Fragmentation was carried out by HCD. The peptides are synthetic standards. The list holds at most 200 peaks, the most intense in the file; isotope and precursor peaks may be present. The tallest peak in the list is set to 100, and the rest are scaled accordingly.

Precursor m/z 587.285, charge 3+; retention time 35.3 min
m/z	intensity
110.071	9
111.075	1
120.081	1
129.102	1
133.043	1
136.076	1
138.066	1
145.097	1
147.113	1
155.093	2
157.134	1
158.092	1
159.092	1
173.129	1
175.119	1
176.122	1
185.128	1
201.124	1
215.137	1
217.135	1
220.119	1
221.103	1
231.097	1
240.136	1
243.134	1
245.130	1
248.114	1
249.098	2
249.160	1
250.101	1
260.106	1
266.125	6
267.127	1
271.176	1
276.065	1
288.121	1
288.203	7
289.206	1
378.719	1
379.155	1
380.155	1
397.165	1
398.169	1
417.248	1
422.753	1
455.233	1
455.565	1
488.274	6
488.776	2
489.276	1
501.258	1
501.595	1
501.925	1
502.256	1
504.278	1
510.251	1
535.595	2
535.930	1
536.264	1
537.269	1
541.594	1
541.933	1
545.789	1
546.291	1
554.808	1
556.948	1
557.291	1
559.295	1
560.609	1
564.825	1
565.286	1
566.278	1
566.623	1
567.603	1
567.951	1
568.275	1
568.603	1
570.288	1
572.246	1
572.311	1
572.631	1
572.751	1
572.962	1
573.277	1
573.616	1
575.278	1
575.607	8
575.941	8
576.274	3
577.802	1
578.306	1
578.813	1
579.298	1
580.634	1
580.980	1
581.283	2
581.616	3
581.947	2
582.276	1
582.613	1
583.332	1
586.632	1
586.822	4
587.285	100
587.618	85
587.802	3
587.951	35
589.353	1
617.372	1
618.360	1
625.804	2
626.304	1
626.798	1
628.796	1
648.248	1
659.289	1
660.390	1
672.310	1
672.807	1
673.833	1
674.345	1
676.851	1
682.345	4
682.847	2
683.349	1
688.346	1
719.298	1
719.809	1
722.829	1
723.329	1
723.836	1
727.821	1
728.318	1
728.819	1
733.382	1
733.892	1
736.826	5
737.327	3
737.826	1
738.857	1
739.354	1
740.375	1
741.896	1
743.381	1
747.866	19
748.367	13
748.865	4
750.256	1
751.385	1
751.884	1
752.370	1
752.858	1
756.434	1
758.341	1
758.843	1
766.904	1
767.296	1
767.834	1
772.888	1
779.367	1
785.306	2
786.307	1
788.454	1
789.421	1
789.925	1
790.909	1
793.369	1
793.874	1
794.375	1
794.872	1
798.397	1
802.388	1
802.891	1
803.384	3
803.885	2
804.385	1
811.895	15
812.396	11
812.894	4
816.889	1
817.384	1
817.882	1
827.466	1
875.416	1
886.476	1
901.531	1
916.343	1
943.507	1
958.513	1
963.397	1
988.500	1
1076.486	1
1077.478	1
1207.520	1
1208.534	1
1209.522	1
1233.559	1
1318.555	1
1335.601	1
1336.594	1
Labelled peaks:
175.119: y1
288.203: y2
417.248: y3
504.278: y4
422.753: y7++
488.274: y8++
545.789: y9++
625.804: y10++
682.345: y11++
455.233: y11+++
747.866: y12++
811.895: y13++
266.125: b2
397.165: b3
510.251: b4
785.306: b6
916.343: b7
572.246: b9++
672.310: b11++
736.826: b12++
793.369: b13++
158.092: y1-NH3
271.176: y2-NH3
756.434: y6-NH3
378.719: y6-NH3++
827.466: y7-NH3
958.513: y8-NH3
673.833: y11-NH3++
738.857: y12-H2O++
739.354: y12-NH3++
802.891: y13-H2O++
803.384: y13-NH3++
248.114: b2-H2O
249.098: b2-NH3
379.155: b3-H2O
767.296: b6-H2O
727.821: b12-H2O++
581.283: parent-H2O+++
587.285: parent+++
173.129: internal IS-CO
201.124: internal IS
215.137: internal EL-CO
217.135: internal ML-CO
243.134: internal EL
245.130: internal ML
260.106: internal QM
276.065: internal C[Carbamidomethyl]D
110.071: immonium H
133.043: immonium C(cam)
111.075: immonium H 13C
176.122: y1 13C
250.101: b2-NH3 13C
267.127: b2 13C
289.206: y2 13C
380.155: b3-H2O 13C
398.169: b3 13C
455.565: y11+++ 13C
488.776: y8++ 13C
489.276: y8++ 13C2
546.291: y9++ 13C
572.751: b9++ 13C
581.616: parent-H2O+++ 13C
581.947: parent-H2O+++ 13C2
587.618: parent+++ 13C
587.951: parent+++ 13C2
626.304: y10++ 13C
672.807: b11++ 13C
682.847: y11++ 13C
683.349: y11++ 13C2
728.318: b12-H2O++ 13C
728.819: b12-H2O++ 13C2
737.327: b12++ 13C
737.826: b12++ 13C2
748.367: y12++ 13C
748.865: y12++ 13C2
786.307: b6 13C
793.874: b13++ 13C
794.375: b13++ 13C2
794.872: b13++ 13C3
803.885: y13-NH3++ 13C
804.385: y13-NH3++ 13C2
812.396: y13++ 13C
812.894: y13++ 13C2
Peptide: HQMLC[Carbamidomethyl]DMARISELR - confident, 99%
PTMs: carbamidomethylation on C5
Molecular formula: C71H122N24O22S3
Theoretical neutral mass: 1758.8328 Da
Bond coverage: 12 of 13
Residues whose order the peaks leave open: A8-R9